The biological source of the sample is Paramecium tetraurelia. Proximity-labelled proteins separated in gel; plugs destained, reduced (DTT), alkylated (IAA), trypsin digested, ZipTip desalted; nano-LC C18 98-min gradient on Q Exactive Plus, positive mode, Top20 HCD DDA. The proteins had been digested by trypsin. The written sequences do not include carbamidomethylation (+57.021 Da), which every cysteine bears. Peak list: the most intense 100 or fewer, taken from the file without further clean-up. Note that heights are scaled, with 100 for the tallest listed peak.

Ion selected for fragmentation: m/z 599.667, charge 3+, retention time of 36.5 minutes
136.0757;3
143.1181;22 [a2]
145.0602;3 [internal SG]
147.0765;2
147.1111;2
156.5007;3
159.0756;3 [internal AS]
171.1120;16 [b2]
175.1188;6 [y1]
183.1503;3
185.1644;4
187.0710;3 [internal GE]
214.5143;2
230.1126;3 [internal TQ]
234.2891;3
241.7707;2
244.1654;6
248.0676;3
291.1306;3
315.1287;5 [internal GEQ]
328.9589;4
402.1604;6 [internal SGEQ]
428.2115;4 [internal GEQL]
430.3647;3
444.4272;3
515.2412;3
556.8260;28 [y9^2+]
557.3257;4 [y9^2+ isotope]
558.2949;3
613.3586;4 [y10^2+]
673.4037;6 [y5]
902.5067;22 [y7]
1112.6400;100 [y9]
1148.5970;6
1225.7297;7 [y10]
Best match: VASGEQLPLTQEQIKR
Confidence: highly likely
Other candidates: none
Modifications: none
Cleavages seen: 6 of 15